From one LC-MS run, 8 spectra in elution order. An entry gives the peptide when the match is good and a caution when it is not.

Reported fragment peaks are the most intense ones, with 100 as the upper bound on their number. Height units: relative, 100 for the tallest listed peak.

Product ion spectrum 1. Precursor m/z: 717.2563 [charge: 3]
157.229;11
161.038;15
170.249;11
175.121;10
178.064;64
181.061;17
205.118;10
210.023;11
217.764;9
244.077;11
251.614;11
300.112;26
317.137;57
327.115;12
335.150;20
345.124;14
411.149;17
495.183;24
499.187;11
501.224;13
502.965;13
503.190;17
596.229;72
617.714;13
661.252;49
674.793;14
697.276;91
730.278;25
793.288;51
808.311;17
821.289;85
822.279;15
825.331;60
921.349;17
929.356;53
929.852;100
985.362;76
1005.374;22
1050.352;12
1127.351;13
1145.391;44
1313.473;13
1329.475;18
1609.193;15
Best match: QESC(+57.02)C(+57.02)RPSC(+57.02)C(+57.02)QTTC(+57.02)C(+57.02)R - 0.90
Elemental formula: C76H128N30O31S6
Marked peaks: 697.28 is y(5), 821.29 is b(6), 985.36 is y(7), 596.23 is y(4), 825.33 is y(6), 317.14 is y(2)-18, 1145.39 is y(8), 495.18 is y(3), 1005.37 is b(8), 335.15 is y(2), 1329.48 is y(10), 808.31 is y(6)-17, 503.19 is b(8)^2, 411.15 is b(6)^2, 345.12 is internal PSC(+57.02), 501.22 is internal C(+57.02)RPS, 175.12 is y(1)

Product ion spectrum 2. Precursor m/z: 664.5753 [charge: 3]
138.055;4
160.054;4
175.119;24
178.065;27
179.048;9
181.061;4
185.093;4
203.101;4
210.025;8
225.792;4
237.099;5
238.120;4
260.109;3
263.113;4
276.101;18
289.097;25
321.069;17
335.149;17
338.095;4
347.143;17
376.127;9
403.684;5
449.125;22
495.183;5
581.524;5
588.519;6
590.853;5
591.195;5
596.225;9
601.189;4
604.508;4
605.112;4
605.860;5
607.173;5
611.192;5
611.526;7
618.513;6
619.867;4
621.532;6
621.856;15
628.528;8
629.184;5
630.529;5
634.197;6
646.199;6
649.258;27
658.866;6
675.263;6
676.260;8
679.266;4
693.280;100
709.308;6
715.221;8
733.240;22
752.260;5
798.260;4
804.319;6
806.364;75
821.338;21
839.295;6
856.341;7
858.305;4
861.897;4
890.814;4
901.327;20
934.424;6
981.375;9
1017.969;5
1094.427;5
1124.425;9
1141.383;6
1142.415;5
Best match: SQC(+57.02)C(+57.02)QSVC(+57.02)C(+57.02)QPTC(+57.02)C(+57.02)R at M+1 - 0.70 or TTC(+57.02)C(+57.02)Q(+0.98)PTC(+57.02)C(+57.02)QPTC(+57.02)C(+57.02)R at M+1 - 0.10 or TTC(+57.02)C(+57.02)QPTC(+57.02)C(+57.02)QPTC(+57.02)C(+57.02)R at M+2 - 0.05
Marked peaks (best match): 693.28 is y(5), 175.12 is y(1), 733.24 is b(6)-18, 449.13 is internal QC(+57.02)C(+57.02), 821.34 is y(6), 347.14 is y(5)^2, 335.15 is y(2), 376.13 is b(3), 596.23 is y(4), 981.38 is y(7), 676.26 is y(5)-17, 1141.38 is y(8), 646.20 is b(5)-18, 804.32 is y(6)-17, 675.26 is y(5)-18, 495.18 is y(3)

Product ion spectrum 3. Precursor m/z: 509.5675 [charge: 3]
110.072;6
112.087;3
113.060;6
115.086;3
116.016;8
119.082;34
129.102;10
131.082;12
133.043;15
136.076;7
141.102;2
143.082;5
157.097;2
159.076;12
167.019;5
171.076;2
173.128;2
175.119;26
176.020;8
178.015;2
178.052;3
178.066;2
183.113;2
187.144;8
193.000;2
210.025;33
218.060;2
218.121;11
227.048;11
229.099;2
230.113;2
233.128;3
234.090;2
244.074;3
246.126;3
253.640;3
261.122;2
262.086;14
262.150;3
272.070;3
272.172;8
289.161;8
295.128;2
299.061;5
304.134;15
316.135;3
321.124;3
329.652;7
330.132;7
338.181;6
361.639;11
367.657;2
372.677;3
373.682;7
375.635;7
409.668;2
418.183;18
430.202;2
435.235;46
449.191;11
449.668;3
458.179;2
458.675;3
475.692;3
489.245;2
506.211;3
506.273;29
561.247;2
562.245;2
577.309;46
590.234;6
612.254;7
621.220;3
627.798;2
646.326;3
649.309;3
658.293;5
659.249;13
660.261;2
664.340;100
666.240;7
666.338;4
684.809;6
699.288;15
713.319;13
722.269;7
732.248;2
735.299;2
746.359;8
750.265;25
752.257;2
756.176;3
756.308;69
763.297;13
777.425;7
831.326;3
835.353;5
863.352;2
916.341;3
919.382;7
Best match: TGN(+0.98)RC(+57.02)C(+57.02)ISAAPYR - 0.90
Elemental formula: C61H99N21O21S2
Marked peaks: 664.34 is y(6), 435.24 is y(3), 577.31 is y(5), 506.27 is y(4), 175.12 is y(1), 750.27 is b(6), 133.04 is Imm-C(cam), 713.32 is y(12)^2, 131.08 is a(2), 159.08 is b(2), 218.12 is y(3)^2, 289.16 is y(5)^2, 136.08 is Imm-Y, 777.43 is y(7), 375.64 is b(6)^2, 722.27 is a(6), 338.18 is y(2), 684.81 is y(11)^2, 590.23 is b(5), 143.08 is internal AA, 835.35 is a(7), 646.33 is y(6)-18, 253.64 is y(4)^2, 475.69 is b(8)^2, 115.09 is internal AA-28, 112.09 is Imm-R-17, 233.13 is internal PY-28, 863.35 is b(7), 261.12 is internal PY, 430.20 is b(4), 230.11 is internal SAA, 489.25 is y(4)-17, 732.25 is b(6)-18

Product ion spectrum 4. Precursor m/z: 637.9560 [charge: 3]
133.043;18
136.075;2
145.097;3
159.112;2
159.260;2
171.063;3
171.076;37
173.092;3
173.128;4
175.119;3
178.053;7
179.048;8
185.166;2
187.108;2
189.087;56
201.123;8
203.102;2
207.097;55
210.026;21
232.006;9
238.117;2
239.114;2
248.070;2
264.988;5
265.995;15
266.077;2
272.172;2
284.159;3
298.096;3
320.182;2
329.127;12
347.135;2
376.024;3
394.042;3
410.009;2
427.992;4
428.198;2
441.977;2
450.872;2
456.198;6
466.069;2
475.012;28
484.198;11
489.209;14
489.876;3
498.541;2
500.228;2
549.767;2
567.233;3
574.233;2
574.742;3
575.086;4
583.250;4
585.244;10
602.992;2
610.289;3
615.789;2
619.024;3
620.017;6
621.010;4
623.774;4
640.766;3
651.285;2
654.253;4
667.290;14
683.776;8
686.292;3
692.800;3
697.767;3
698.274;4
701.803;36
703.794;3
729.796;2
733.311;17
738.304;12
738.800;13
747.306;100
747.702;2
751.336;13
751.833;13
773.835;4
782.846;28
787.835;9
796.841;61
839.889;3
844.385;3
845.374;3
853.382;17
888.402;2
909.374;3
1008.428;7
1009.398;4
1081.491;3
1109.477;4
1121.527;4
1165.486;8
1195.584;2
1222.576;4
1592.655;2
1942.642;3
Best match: VSC(+57.02)HTTC(+57.02)YRPAC(+57.02)VIST - 0.99
Elemental formula: C78H126N24O26S3
Marked peaks: 747.31 is b(12)^2, 796.84 is b(13)^2, 189.09 is y(2)-18, 207.10 is y(2), 133.04 is Imm-C(cam), 853.38 is b(14)^2, 667.29 is b(11)^2, 738.80 is b(12)-17^2, 329.13 is b(3)-18, 738.30 is b(12)-18^2, 484.20 is b(4), 585.24 is b(5), 787.84 is b(13)-18^2, 1165.49 is b(9), 201.12 is internal IS, 456.20 is a(4), 583.25 is b(9)^2, 173.13 is internal IS-28, 844.39 is b(14)-18^2, 567.23 is b(5)-18, 686.29 is b(6), 298.10 is internal C(+57.02)H, 187.11 is b(2), 203.10 is internal TT, 239.11 is internal HT, 347.14 is b(3), 248.07 is internal SC(+57.02), 428.20 is internal PAC(+57.02)V, 136.08 is Imm-Y, 320.18 is y(3), 159.11 is a(2)

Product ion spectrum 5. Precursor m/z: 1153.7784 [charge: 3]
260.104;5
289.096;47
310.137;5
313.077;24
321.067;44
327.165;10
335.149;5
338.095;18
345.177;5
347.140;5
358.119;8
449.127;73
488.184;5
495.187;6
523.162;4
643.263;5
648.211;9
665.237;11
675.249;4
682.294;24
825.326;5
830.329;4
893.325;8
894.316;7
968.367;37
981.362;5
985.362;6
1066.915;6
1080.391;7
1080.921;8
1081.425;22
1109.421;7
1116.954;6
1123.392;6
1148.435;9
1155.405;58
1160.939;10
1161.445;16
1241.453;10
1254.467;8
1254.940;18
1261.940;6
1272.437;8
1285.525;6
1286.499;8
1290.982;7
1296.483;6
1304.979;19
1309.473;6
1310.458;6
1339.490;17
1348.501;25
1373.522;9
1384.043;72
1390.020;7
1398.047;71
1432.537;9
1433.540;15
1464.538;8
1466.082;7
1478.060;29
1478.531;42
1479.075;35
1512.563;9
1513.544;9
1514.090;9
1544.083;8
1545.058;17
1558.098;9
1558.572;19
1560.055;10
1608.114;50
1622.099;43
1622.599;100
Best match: TTYC(+57.02)RPSC(+57.02)C(+57.02)VSSC(+57.02)C(+57.02)RPQC(+57.02)C(+57.02)QSVC(+57.02)C(+57.02)QPT - 0.90
Elemental formula: C130H211N45O48S9
Marked peaks: 1622.60 is b(25)^2 13C, 449.13 is internal QC(+57.02)C(+57.02), 1398.05 is b(22)^2, 1622.10 is b(25)^2, 968.37 is b(15)^2, 1478.06 is b(23)^2, 1348.50 is b(21)^2, 682.29 is b(5), 1304.98 is b(20)^2, 1339.49 is b(21)-18^2, 1161.45 is b(18)^2 13C, 665.24 is y(5), 1160.94 is b(18)^2, 327.17 is y(3)-18, 1558.10 is b(24)^2, 648.21 is y(5)-17, 1080.92 is b(17)^2, 1285.53 is b(10), 1296.48 is b(20)-17^2, 643.26 is b(10)^2, 347.14 is internal C(+57.02)VS, 488.18 is y(4)-17, 345.18 is y(3)

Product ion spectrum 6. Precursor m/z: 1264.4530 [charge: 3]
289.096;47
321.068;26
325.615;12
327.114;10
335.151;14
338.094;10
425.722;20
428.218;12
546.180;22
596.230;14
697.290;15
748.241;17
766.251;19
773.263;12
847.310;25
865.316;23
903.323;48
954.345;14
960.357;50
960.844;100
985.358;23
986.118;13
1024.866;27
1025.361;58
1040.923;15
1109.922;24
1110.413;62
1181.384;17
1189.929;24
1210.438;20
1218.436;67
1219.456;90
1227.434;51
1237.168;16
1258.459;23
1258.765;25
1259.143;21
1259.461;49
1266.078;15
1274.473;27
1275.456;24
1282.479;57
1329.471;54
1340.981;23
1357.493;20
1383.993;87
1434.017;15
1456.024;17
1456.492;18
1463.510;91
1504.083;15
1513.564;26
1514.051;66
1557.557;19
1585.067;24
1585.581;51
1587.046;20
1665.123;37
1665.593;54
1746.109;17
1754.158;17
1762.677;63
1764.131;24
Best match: VN(+0.98)SC(+57.02)C(+57.02)GSVC(+57.02)SDQGC(+57.02)GLENC(+57.02)C(+57.02)RPSC(+57.02)C(+57.02)QTTC(+57.02)C(+57.02)R at M+1 - 0.80 or VN(+0.98)SC(+57.02)C(+57.02)GSVC(+57.02)SDQ(+0.98)GC(+57.02)GLENC(+57.02)C(+57.02)RPSC(+57.02)C(+57.02)QTTC(+57.02)C(+57.02)R - 0.05
Deamidation and a 13C precursor both add about 1 Da.
Marked peaks (best match): 1463.51 is y(23)^2, 1218.44 is y(19)^2, 1025.36 is b(9), 1282.48 is y(20)^2, 1329.47 is y(10), 1585.58 is y(26)^2 13C, 960.36 is y(14)^2, 903.32 is y(13)^2, 1665.12 is y(27)^2, 1024.87 is y(15)^2, 847.31 is b(8)-18, 1109.92 is y(17)^2, 1189.93 is y(18)^2, 1585.07 is y(26)^2, 865.32 is b(8), 985.36 is y(7), 1258.46 is precursor-17^3, 766.25 is b(7), 748.24 is b(7)-18, 596.23 is y(4), 335.15 is y(2)

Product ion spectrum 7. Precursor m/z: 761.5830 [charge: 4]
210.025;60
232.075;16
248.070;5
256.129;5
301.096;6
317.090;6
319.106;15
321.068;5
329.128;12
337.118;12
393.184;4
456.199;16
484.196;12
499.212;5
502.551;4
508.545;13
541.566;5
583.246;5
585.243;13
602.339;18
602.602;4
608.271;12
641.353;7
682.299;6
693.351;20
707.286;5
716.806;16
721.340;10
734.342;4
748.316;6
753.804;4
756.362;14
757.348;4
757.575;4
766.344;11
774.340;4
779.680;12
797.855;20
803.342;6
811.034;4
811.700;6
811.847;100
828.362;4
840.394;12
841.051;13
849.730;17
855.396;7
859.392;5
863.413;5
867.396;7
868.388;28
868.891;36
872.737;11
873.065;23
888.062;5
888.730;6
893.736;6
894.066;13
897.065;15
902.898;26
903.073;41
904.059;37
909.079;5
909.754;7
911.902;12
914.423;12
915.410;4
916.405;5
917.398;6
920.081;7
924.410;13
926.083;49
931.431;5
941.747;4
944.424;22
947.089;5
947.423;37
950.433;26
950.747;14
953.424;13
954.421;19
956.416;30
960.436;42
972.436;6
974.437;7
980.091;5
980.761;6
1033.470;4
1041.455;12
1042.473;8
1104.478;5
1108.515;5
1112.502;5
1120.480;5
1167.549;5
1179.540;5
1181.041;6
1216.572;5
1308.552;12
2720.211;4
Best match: VSC(+57.02)HTTC(+57.02)YRPTC(+57.02)VISTC(+57.02)PRPLC(+57.02)C(+57.02)AS - 0.99
Elemental formula: C122H199N39O40S6
Marked peaks: 811.85 is b(13)^2, 960.44 is y(8), 903.07 is b(22)^3, 868.89 is b(14)^2 13C, 956.42 is b(23)^3, 868.39 is b(14)^2, 902.90 is b(15)-18^2, 849.73 is b(21)^3, 456.20 is a(4), 319.11 is y(3)-18, 953.42 is b(16)-18^2, 585.24 is b(5), 508.55 is b(12)^3, 1308.55 is y(11), 608.27 is b(15)^3, 911.90 is b(15)^2, 484.20 is b(4), 337.12 is y(3), 779.68 is b(19)^3, 329.13 is b(3)-18, 682.30 is b(11)^2, 803.34 is b(13)-17^2, 583.25 is b(9)^2, 707.29 is y(6), 980.09 is b(24)^3, 1120.48 is y(9), 541.57 is b(13)^3, 859.39 is b(14)-18^2, 753.80 is b(12)-17^2

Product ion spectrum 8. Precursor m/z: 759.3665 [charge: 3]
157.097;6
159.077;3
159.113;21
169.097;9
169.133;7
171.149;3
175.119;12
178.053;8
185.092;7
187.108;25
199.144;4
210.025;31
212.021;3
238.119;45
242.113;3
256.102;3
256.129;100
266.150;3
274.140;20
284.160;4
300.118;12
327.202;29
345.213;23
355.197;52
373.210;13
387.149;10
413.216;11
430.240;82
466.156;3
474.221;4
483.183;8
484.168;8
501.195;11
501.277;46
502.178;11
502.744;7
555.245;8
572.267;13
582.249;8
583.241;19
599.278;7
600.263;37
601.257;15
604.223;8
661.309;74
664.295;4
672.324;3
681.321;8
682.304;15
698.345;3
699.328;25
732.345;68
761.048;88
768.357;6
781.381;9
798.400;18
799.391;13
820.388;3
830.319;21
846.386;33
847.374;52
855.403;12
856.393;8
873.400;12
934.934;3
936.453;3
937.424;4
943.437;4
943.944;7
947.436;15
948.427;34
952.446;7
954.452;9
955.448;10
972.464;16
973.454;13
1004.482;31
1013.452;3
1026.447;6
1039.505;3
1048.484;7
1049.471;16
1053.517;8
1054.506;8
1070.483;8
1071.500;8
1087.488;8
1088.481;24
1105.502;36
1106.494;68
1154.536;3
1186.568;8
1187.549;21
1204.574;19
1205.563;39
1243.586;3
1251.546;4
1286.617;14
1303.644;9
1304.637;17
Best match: VSSVPSN(+0.98)SNVVVGTTN(+0.98)AC(+57.02)APSAR - 0.65 or VSSVPSNSN(+0.98)VVVGTTN(+0.98)AC(+57.02)APSAR - 0.10 or VSSVPSN(+0.98)SNVVVGTTNAC(+57.02)APSAR at M+1 - 0.10 or VSSVPSN(+0.98)SN(+0.98)VVVGTTNAC(+57.02)APSAR - 0.05
Marked peaks (best match): 256.13 is b(3)-18, 430.24 is y(4), 661.31 is y(6), 1106.49 is y(11), 732.35 is y(7), 355.20 is b(4)-18, 847.37 is y(8), 501.28 is y(5), 1205.56 is y(12), 600.26 is internal PSN(+0.98)SNV, 948.43 is y(9), 187.11 is b(2), 1088.48 is y(11)-18, 345.21 is a(4), 1187.55 is y(12)-18, 159.11 is a(2), 274.14 is b(3), 1304.64 is y(13), 972.46 is b(10), 1049.47 is y(10), 1286.62 is y(13)-18, 373.21 is b(4), 175.12 is y(1), 300.12 is internal PSN(+0.98), 873.40 is b(9), 413.22 is y(4)-17, 501.20 is internal PSN(+0.98)SN, 955.45 is b(10)-17, 387.15 is internal PSN(+0.98)S, 954.45 is b(10)-18, 169.10 is b(2)-18, 1054.51 is b(11)-17, 1053.52 is b(11)-18, 952.45 is y(19)^2, 943.94 is y(19)-17^2, 185.09 is internal PS, 157.10 is internal VG, 943.44 is y(19)-18^2, 199.14 is internal VV, 284.16 is internal SVP, 672.32 is b(7), 266.15 is internal SVP-18, 159.08 is internal GT, 171.15 is internal VV-28

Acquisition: The origin of the sample is Homo sapiens. The study examines how the hair proteome varies between body locations (head, arm, pubic) and whether this affects detection of genetically variant peptides used for protein-based human identification. Single one-inch hairs from three individuals, four replicate hairs per body location, were analysed by bottom-up proteomics, including one replicate set prepared by protein/DNA co-extraction. Digestion protease: trypsin. Fragmentation: HCD; instrument: Q Exactive.